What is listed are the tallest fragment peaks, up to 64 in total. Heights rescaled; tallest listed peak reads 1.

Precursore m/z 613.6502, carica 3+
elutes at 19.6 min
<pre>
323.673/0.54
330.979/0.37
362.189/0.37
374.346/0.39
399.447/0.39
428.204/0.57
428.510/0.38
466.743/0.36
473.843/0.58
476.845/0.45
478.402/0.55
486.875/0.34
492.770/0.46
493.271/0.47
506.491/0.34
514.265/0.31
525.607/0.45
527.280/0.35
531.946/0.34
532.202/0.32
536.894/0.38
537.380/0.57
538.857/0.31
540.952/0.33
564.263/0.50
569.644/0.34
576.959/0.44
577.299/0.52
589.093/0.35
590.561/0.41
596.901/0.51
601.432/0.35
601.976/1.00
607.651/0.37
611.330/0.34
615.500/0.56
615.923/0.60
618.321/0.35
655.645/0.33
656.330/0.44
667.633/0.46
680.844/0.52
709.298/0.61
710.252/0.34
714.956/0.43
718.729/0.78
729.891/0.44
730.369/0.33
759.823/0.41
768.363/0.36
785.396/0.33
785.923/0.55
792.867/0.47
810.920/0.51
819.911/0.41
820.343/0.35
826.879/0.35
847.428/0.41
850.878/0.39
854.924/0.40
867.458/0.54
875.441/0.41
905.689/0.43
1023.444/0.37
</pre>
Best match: LPVKVTDSGSSEEKLYS - fairly confident
Chemical formula: C80H131N19O30
Backbone bonds with an ion: 5 of 16
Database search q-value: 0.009
Source protein: Osteopontin (Spp1, P10923)
Residues: 17-33
Protein's organism: Mus musculus
Observed mass: 1837.929 Da
What each peak is: 428.204 -> y7++, 537.380 -> b5, 785.923 -> b15++, 867.458 -> b16++, 493.271 -> y4-NH3, 492.770 -> b10++, 656.330 -> b13-H2O++, 854.924 -> y16-NH3++, 607.651 -> p-H2O+++, 768.363 -> y6, 527.280 -> b11-H2O++

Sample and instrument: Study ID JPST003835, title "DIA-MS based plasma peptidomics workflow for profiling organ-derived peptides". The sample was prepared from Mus musculus. Recorded for this sample: material: plasma; extract: endogenous peptide extract. Proteolytic digestion was not part of the sample preparation. Mass spectrometer used: timsTOF HT.